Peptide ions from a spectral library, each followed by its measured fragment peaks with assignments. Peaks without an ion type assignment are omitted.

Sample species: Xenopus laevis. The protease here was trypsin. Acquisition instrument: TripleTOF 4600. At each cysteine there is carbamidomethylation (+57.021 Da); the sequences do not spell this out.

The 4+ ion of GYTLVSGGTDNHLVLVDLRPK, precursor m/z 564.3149
244.162 : 6.5 (y2)
257.179 : 6.1 (y4^2)
304.131 : 9.3 (b3-H2O)
322.141 : 23.2 (b3)
400.272 : 6.1 (y3)
417.220 : 12.2 (b4-H2O)
513.353 : 60.8 (y4)
607.332 : 11.4 (y17^3)
610.363 : 9.8 (y5-H2O)
628.390 : 37.4 (y5)
727.445 : 34.9 (y6)
808.455 : 7.7 (y15-H2O^2)
840.532 : 22.0 (y7)
852.471 : 12.0 (y16-NH3^2)
939.614 : 17.5 (y8)
1052.700 : 14.2 (y9)
1189.761 : 5.5 (y10)
1519.847 : 8.7 (y13)
1576.896 : 12.3 (y14)
1633.911 : 12.6 (y15)
1720.965 : 100.0 (y16)
1819.994 : 19.3 (y17)
Conf.: almost certain